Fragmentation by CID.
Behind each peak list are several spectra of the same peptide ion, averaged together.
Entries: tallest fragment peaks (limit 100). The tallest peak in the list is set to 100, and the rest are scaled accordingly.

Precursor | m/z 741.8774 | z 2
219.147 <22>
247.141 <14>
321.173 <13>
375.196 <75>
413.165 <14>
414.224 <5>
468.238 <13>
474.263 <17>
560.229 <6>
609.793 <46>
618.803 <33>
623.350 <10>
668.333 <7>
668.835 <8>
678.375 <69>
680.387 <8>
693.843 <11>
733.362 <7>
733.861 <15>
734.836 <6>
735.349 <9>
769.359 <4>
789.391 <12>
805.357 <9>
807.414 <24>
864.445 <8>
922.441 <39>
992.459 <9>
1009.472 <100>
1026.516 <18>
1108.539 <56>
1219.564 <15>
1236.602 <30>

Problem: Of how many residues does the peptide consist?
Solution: Residue count: 13.

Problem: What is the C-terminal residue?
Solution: Lysine (K)

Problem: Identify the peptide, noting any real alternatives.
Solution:
  FVQVSDEPLFSSK 99%

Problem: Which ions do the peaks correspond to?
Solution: a2 219.147, b2 247.141, y3 321.173, b3 375.196, internal VQVS 414.224, y4 468.238, b4 474.263, y11-H2O^2 609.793, y11^2 618.803, y12^2 668.333, y12^2 13C 668.835, y6 678.375, p-NH3^2 733.362, b7 805.357, y7 807.414, y8 922.441, y9 1009.472, y10 1108.539, y11-NH3 1219.564, y11 1236.602

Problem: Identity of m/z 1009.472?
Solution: At m/z 1009.472 the ion is y9, which denotes the last 9 residues (SDEPLFSSK), charge 1+.

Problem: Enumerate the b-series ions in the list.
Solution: b2, b3, b4 and b7.

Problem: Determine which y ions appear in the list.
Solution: y3, y4, y6, y7, y8, y9, y10, y11 and y12.